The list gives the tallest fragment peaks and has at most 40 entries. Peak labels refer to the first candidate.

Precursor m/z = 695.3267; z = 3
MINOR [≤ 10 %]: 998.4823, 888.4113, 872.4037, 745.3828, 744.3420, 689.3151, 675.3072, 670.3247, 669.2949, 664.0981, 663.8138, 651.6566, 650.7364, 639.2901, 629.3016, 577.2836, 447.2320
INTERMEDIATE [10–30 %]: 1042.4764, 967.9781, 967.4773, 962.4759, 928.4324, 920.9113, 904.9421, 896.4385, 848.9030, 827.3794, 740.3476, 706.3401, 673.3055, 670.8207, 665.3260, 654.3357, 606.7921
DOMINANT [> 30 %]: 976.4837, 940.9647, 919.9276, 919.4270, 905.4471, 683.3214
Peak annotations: {"y5": 577.2836, "y6 +Y": 740.3476, "y7 +S": 827.3794, "y8 +T": 928.4324, "y9 +N": 1042.4764, "y11 2+ +GL": 606.7921, "y12 2+ +Q": 670.8207, "y13 2+ +A": 706.3401, "b6": 673.3055, "b7 +A": 744.3420, "b8 +Q": 872.4037, "y17-H2O 2+": 919.4270, "y17-NH3 2+": 919.9276}
Assignment: DITDDIAQGLNTSYETAEK (very likely)
Mods: none
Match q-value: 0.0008
Protein match: Cell division protein FtsA (ftsA, P63764)
Location: 234-252
Species: Staphylococcus aureus
Observed mass: 2082.958 Da
Residues whose order the peaks leave open: D1-I6, G9-L10, E15-K19

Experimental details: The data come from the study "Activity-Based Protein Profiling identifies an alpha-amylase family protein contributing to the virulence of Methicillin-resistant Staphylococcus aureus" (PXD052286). The biological source of the sample is Staphylococcus aureus. Sample conditions: strain: USA300 JE2; material: cells; medium: tryptic soy agar with 100 mM MgCl2; time: 24 h growth; extract: streptavidin enrichment of probe-labelled proteins. Proteins were subjected to digestion with trypsin. Mass spectrometer: LTQ Orbitrap. Fragmentation method: CID.